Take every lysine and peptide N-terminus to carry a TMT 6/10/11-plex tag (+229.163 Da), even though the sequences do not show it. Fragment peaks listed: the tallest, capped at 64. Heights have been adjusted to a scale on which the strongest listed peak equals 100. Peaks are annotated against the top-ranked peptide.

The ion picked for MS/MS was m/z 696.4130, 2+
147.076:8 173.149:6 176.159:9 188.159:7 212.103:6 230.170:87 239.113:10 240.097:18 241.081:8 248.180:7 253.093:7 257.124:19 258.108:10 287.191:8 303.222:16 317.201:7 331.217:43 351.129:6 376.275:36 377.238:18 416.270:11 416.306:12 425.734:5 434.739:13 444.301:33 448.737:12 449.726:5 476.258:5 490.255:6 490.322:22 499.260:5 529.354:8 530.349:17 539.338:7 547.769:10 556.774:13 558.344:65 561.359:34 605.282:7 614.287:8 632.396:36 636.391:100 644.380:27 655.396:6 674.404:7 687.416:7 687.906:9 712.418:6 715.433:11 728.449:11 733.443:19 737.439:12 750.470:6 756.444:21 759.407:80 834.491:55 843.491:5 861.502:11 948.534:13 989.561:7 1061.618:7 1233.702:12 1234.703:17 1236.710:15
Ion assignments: 376.275 [y1 +K]; 539.338 [y2 +Y]; 636.391 [y3 +P]; 737.439 [y4 +T]; 834.491 [y5 +P]; 948.534 [y6 +N]; 1061.618 [y7 +L]; 331.217 [b1 +T]; 444.301 [b2 +L]; 558.344 [b3 +N]; 655.396 [b4 +P]; 756.444 [b5 +T]; 303.222 [a1]; 416.306 [a2]; 530.349 [a3]; 728.449 [a5]; 687.416 [precursor-H2O^2+]; 687.906 [precursor-NH3^2+]; 212.103 [int(NP)]; 230.170 [whole tag]
Likeliest peptide: TLNPTPYK
Assignment confidence: very likely
Elemental formula: C59[13C]8H108N12[15N]2O17
Theoretical neutral mass: 1390.8226 Da
Mass error: -8.0 ppm
Share of listed intensity explained: 50%
Protein match: Nicotinate phosphoribosyltransferase (Naprt, Q9VQX4)
Residues: 523-530
Neutral mass: 1390.811 Da
Order taken from the database: none

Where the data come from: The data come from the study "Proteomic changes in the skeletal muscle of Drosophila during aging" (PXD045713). The sample was sourced from Drosophila melanogaster. The sample: run type: fraction series; strain: w1118; material: thorax (skeletal muscle), male; mixed conditions: age 1 week and 8 weeks; fraction: 1. Digest: trypsin. Fragmentation by HCD; spectra measured on Orbitrap Fusion.